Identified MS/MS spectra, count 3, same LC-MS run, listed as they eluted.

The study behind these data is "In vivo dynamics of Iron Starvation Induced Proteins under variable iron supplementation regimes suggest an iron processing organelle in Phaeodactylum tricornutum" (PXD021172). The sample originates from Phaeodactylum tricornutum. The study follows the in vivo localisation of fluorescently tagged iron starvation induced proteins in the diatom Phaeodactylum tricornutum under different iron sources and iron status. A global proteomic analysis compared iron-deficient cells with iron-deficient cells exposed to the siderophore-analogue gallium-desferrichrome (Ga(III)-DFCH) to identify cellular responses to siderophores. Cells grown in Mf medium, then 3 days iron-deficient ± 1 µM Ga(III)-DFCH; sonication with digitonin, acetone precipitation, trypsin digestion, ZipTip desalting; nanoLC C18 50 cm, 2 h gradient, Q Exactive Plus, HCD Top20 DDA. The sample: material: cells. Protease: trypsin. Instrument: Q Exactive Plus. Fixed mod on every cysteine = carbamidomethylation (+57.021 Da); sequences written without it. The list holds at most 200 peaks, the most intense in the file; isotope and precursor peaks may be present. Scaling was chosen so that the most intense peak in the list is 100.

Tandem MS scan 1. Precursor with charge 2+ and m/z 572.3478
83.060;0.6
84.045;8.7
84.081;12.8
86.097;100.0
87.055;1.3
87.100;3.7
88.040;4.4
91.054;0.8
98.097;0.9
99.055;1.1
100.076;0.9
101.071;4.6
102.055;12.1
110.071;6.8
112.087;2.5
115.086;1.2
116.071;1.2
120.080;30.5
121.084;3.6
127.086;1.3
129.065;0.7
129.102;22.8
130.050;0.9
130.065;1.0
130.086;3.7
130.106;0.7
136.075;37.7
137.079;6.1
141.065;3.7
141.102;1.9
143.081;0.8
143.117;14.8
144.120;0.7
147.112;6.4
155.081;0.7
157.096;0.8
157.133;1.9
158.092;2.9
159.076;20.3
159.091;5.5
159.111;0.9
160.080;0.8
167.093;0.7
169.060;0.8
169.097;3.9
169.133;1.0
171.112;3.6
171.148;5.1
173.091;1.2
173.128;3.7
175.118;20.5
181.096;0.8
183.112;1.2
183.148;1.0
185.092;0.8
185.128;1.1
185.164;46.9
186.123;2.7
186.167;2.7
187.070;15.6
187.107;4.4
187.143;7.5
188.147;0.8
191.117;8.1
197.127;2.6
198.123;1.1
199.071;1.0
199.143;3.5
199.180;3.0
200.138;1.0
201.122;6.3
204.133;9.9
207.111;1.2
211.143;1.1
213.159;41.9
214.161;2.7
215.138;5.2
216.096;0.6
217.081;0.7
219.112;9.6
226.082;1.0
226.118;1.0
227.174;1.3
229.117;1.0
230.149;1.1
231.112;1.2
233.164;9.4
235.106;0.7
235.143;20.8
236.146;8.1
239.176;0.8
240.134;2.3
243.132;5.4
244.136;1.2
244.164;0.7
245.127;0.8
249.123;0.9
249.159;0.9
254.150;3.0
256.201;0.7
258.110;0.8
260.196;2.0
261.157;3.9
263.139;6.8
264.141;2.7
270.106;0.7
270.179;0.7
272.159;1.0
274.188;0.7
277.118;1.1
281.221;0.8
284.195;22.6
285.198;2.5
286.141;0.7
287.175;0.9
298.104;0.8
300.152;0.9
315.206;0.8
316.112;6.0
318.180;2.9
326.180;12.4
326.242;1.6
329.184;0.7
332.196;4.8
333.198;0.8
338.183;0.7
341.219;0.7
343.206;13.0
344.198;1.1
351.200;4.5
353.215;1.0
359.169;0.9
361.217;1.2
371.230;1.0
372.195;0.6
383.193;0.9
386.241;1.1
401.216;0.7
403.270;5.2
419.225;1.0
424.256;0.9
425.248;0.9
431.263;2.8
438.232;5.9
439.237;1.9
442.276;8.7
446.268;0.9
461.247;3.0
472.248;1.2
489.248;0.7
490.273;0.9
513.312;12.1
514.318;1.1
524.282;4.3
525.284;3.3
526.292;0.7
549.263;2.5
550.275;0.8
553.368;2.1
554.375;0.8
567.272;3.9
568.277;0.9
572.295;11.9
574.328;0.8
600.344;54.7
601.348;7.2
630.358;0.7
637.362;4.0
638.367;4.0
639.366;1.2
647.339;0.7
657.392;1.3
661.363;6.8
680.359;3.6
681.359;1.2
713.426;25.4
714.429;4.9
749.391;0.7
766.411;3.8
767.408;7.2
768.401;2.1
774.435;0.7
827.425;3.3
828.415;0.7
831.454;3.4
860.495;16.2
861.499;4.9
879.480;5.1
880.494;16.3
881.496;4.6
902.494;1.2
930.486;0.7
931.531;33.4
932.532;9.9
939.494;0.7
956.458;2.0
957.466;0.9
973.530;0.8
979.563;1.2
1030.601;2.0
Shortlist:
* LVAFISAVPAR: secure, 99%
Calculated monoisotopic mass: 1142.6812 Da
Matched intensity: 58%
Bonds covered: 9 of 10
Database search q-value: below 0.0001
Protein match: Glycylpeptide N-tetradecanoyltransferase (PTTT1_LOCUS19578, A0A8J9S5Q2)
Marked peaks: 86.097 imm(L/I), 600.344 y6, 185.164 a2, 213.159 b2, 931.531 y9, 120.080 imm(F), 713.426 y7, 284.195 b3, 175.118 y1, 159.076 internal SA, 860.495 y8, 143.117 internal VA-28, 343.206 y3, 326.180 y3-17, 513.312 y5, 932.532 y9+i, 219.112 internal AF, 233.164 internal FI-28, 442.276 y4, 191.117 internal AF-28, 601.348 y6+i, 201.122 internal IS, 403.270 a4, 861.499 y8+i, 714.429 y7+i, 332.196 internal AFI, 261.157 internal FI, 169.097 internal PA, 173.128 internal IS-28, 141.065 internal SA-18, 87.100 imm(L/I)+i, 121.084 imm(F)+i, 171.112 internal VA, 254.150 internal ISA-18, 158.092 y1-17, 318.180 internal VAF, 431.263 b4, 214.161 b2+i, 186.167 a2+i, 197.127 internal VP, 112.087 imm(R-17), 285.198 b3+i, 1030.601 y10, 141.102 internal PA-28, 183.112 internal IS-18, 514.318 y5+i, 169.133 internal VP-28, 272.159 internal ISA, 419.225 internal AFIS, 371.230 internal ISAV, 425.248 y4-17, 160.080 internal SA+i, 333.198 internal AFI+i, 144.120 internal VA-28+i, 256.201 a3

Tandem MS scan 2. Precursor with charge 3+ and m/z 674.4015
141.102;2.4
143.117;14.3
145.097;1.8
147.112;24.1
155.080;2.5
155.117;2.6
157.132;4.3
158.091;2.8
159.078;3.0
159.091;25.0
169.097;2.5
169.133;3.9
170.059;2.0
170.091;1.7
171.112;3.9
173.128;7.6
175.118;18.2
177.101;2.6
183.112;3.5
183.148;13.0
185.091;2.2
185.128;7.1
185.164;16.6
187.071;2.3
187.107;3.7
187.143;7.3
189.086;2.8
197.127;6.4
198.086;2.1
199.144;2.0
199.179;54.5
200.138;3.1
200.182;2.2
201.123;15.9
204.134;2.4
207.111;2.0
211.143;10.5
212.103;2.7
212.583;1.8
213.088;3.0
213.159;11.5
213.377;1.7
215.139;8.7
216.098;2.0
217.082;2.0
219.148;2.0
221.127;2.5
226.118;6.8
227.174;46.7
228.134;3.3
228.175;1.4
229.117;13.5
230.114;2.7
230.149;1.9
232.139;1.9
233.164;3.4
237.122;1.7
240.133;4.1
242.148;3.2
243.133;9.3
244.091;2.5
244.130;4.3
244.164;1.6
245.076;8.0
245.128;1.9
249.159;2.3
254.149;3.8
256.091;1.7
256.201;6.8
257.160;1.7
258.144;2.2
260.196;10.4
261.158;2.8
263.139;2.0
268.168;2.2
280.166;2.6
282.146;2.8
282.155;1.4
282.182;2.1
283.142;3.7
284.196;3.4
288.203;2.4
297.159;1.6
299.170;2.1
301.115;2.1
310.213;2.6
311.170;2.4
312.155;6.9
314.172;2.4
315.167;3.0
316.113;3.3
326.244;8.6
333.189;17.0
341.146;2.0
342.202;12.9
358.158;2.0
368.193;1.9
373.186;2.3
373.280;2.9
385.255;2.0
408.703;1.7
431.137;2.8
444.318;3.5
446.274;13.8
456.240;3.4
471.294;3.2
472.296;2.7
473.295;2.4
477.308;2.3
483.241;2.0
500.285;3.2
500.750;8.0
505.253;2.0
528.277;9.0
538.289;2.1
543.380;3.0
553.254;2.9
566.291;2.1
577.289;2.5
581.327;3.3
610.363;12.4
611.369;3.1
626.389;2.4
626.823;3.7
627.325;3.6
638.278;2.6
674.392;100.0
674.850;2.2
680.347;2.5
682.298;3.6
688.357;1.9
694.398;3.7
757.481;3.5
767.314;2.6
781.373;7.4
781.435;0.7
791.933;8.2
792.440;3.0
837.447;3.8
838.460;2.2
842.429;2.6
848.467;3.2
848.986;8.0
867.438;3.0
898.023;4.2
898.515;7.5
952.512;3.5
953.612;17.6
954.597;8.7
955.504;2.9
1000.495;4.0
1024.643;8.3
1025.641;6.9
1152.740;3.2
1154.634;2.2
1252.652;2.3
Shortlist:
* ILVIDEADKAPVDVVALLK: secure, 99%
Calculated monoisotopic mass: 2020.1820 Da
Matched intensity: 28%
Bonds covered: 12 of 18
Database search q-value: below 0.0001
Protein match: VWFA domain-containing protein (PHATRDRAFT_50058, B7GCS5)
Marked peaks: 199.179 a2, 227.174 b2, 147.112 y1, 953.612 y9, 260.196 y2, 326.244 b3, 1024.643 y10, 791.933 y15^2, 187.143 y3^2, 312.155 internal PVD, 1025.641 y10+i, 898.023 y17^2, 757.481 y7, 444.318 y4, 284.196 internal VAL, 316.113 internal DEA, 581.327 internal PVDVVA, 1152.740 y11, 848.467 y16^2, 315.167 internal ADK, 792.440 y15^2+i, 543.380 y5, 373.280 y3, 431.137 internal DEAD, 314.172 internal VDV, 477.308 y9^2, 200.182 a2+i, 268.168 internal APV, 358.158 internal IDE, 228.175 b2+i

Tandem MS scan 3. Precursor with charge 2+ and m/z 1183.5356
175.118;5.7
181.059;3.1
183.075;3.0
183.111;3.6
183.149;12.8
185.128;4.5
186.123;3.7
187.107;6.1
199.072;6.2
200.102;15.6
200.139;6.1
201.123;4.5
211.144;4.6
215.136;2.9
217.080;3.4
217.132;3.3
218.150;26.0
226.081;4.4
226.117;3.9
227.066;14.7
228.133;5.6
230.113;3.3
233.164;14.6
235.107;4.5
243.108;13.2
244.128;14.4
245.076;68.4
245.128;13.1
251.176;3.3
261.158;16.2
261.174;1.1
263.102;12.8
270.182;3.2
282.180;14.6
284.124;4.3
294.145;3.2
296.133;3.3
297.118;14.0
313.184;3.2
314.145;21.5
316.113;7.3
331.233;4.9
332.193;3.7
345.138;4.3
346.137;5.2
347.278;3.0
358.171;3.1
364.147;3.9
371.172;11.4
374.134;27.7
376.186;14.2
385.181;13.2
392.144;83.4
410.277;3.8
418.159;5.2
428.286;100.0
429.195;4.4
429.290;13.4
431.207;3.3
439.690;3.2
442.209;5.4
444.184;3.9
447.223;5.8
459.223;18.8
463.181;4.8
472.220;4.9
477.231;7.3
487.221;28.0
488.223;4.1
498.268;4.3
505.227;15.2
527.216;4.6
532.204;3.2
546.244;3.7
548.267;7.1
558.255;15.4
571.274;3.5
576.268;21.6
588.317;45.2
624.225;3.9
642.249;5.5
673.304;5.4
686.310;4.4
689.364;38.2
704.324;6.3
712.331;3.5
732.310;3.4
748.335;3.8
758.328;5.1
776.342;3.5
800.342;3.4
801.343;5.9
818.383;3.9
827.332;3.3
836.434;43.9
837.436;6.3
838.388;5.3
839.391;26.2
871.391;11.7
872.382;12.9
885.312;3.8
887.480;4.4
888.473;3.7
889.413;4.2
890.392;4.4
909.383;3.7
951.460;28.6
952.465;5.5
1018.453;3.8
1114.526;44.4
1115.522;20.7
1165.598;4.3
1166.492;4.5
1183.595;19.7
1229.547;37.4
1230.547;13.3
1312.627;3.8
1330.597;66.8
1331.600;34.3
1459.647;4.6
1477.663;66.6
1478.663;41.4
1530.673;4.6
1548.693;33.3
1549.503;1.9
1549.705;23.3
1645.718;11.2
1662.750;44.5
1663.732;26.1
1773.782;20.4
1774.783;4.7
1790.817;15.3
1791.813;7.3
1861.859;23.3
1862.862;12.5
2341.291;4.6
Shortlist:
* EDFLAQNAFTDYDFTCPLAK: secure, 99%
Calculated monoisotopic mass: 2365.0573 Da
Matched intensity: 79%
Bonds covered: 17 of 19
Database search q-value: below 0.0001
Protein match: H(+)-transporting two-sector ATPase (PTTT1_LOCUS9686, A0A8J9X105)
Marked peaks: 428.286 y4, 392.144 b3, 245.076 b2, 1330.597 y11, 1477.663 y12, 588.317 y5, 1662.750 y14, 1114.526 y9, 836.434 y7, 1478.663 y12+i, 689.364 y6, 1229.547 y10, 1331.600 y11+i, 1548.693 y13, 951.460 y8, 487.221 b4-18, 374.134 b3-18, 218.150 y2, 1549.705 y13+i, 1861.859 y16, 576.268 b5, 314.145 internal AQN, 1115.522 y9+i, 1773.782 y15-17, 261.158 internal FL, 200.102 internal AQ, 558.255 b5-18, 1790.817 y15, 505.227 b4, 227.066 b2-18, 233.164 internal FL-28, 282.180 internal PLA, 376.186 internal DFL, 429.290 y4+i, 1230.547 y10+i, 385.181 internal AQNA, 243.108 internal QN, 872.382 b8-17, 183.149 internal PL-28, 263.102 internal DF, 1862.862 y16+i, 871.391 b8-18, 371.172 internal CPL, 1645.718 y14-17, 1791.813 y15+i, 477.231 a4, 548.267 a5, 704.324 b6, 837.436 y7+i, 200.139 y2-18, 801.343 b7-17, 447.223 internal DFLA, 952.465 y8+i, 442.209 internal CPLA, 331.233 y3, 472.220 internal TCPL, 1774.783 y15-17+i, 211.144 internal PL, 1459.647 y12-18, 1530.673 y13-18, 527.216 internal FTDY, 235.107 internal DF-28, 185.128 internal LA, 201.123 y2-17, 686.310 b6-18, 889.413 b8, 488.223 b4-18+i, 364.147 a3, 410.277 y4-18, 1018.453 b9-18, 217.080 a2